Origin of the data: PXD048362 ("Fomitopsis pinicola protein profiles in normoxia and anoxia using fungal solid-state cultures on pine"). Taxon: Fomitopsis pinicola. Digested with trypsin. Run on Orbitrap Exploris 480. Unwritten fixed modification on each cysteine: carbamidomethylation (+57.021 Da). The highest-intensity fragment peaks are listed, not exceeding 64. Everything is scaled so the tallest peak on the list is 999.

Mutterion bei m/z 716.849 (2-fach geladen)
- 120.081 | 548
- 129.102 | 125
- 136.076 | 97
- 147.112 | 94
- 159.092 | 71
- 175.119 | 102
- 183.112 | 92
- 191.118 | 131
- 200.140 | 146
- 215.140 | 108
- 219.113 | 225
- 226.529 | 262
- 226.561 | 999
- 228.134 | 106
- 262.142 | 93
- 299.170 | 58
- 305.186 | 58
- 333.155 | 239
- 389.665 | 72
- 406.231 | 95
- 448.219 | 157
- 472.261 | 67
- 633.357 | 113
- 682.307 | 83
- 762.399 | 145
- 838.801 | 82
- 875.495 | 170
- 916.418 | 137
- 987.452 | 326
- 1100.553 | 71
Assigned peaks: 147.112 y1, 262.142 y2, 448.219 y3, 682.307 y5, 916.418 y7, 987.452 y8, 1100.553 y9, 219.113 b2, 333.155 b3, 129.102 y1-18, 191.118 a2, 200.140 NI-28 internal, 228.134 NI internal, 299.170 ANI internal, 120.081 F immonium, 159.092 W immonium
Top hit: FANIAFSSFWDK
Estimated confidence: near certain, 99%
Modified residues: none
Neutral mass: 1431.683 Da
Order taken from the database: F1-A2, F6-S7, S8-F9